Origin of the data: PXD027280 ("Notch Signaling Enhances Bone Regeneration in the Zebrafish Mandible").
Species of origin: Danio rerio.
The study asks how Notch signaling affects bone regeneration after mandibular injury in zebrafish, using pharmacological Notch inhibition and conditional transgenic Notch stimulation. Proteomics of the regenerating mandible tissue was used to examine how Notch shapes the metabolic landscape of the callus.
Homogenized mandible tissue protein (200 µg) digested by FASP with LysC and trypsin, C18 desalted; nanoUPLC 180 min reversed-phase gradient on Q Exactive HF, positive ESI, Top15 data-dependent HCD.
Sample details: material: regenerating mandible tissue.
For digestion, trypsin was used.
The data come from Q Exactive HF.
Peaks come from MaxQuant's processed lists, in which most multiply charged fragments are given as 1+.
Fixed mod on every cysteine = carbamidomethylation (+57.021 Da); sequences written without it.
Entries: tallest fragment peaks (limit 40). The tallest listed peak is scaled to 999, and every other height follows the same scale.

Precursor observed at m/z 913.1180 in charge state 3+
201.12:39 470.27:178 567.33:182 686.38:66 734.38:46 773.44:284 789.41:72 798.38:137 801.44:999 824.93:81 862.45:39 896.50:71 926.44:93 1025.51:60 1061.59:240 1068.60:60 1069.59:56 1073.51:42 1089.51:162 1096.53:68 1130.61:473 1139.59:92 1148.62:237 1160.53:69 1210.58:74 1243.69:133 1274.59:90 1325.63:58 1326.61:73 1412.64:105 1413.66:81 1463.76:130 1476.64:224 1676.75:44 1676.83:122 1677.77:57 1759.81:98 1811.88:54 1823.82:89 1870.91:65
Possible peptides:
- RIEAPPHIFSISDNAYQFM[Oxidation]LTDR [99%]
Mods: oxidation on M19 | Calculated mass: 2736.3330 Da | Matched intensity: 82% | Bond coverage: 12 of 22 | Order taken from the database: R1-A4, P6-H7, S12-D13, F18-R23
Peak assignments: int SI (201.12) | b4 (470.27) | b5 (567.33) | y6-CH4SO (734.38) | a7 (773.44) | b14^2 (789.41) | y6 (798.38) | b7 (801.44) | b15^2 (824.93) | y7-CH4SO (862.45) | b8-H2O (896.50) | y7 (926.44) | y8-CH4SO (1025.51) | b9 (1061.59) | y8 (1089.51) | b10-H2O (1130.61) | b10 (1148.62) | y9 (1160.53) | y10-CH4SO (1210.58) | b11-H2O (1243.69) | y10 (1274.59) | y12-CH4SO (1412.64) | b13 (1463.76) | y12 (1476.64) | y14 (1676.75) | y14 iso1 (1677.77) | y15 (1823.82)